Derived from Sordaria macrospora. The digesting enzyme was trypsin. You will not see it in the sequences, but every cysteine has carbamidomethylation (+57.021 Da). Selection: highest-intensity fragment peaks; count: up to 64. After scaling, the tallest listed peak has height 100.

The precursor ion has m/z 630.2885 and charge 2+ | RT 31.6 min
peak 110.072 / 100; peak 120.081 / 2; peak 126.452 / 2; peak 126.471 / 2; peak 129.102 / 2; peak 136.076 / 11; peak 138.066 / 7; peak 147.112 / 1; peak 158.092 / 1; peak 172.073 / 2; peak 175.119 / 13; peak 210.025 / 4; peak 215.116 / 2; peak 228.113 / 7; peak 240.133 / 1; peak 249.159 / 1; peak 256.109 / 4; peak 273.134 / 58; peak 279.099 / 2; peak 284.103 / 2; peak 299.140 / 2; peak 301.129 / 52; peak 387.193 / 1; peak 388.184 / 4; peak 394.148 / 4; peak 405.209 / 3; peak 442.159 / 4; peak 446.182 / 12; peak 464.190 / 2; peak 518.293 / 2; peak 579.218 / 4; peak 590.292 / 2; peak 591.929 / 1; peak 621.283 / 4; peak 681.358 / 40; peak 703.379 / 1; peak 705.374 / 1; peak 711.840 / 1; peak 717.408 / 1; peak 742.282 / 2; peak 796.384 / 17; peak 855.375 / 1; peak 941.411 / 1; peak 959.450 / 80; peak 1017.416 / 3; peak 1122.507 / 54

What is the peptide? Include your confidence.
HYYDYLTER, 99%

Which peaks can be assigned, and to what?
ion	m/z
imm(H)	110.072
y7	959.450
a2	273.134
y8	1122.507
b2	301.129
y5	681.358
y6	796.384
y1	175.119
b3-H2O	446.182
imm(Y)	136.076
precursor-H2O^2	621.283
int YYD	442.159
b4	579.218
y3-NH3	388.184
y3	405.209
b5	742.282
y4	518.293
b3	464.190
int YD	279.099
b6	855.375
y1-NH3	158.092

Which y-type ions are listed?
y1, y3, y4, y5, y6, y7 and y8.

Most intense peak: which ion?
The peak at m/z 110.072 comes from imm(H), that is, the immonium ion of histidine.